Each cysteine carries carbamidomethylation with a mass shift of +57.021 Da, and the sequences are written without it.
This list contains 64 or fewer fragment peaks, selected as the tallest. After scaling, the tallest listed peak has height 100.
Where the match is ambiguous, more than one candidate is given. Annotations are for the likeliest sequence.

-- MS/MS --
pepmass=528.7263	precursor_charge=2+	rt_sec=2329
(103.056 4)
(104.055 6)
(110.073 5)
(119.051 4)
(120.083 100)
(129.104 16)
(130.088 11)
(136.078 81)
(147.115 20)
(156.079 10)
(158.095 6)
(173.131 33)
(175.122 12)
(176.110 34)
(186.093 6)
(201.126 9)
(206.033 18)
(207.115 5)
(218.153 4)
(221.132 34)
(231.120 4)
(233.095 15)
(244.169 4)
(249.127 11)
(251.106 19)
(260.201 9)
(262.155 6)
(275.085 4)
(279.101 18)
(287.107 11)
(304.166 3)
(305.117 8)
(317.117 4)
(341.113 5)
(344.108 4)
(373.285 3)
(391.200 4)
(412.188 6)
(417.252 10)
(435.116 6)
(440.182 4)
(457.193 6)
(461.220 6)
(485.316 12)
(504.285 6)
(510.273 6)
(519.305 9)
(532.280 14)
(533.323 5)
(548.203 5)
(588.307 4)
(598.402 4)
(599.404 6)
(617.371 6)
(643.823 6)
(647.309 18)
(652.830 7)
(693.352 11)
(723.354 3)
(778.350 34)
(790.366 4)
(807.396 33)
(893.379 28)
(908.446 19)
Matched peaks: 175.12 (y1), 304.17 (y2), 417.25 (y3), 532.28 (y4), 647.31 (y5), 778.35 (y6), 893.38 (y7), 279.10 (b2), 158.10 (y1-17), 251.11 (a2), 104.06 (imm M), 136.08 (imm Y)
Sequence: YDMDDIER (confidence 0.99)
Modified residues: none | Chemical formula: C43H65N11O18S | Calculated monoisotopic mass: 1055.4230 Da | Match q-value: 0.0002 | Measured neutral mass: 1055.438 Da

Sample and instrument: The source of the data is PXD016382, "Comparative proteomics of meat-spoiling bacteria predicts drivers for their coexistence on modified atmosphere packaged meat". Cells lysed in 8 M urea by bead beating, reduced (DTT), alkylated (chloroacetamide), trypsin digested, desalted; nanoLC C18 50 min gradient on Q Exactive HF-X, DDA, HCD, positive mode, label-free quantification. Proteins were cut into peptides with trypsin. Instrument = Q Exactive HF-X; fragmentation = HCD.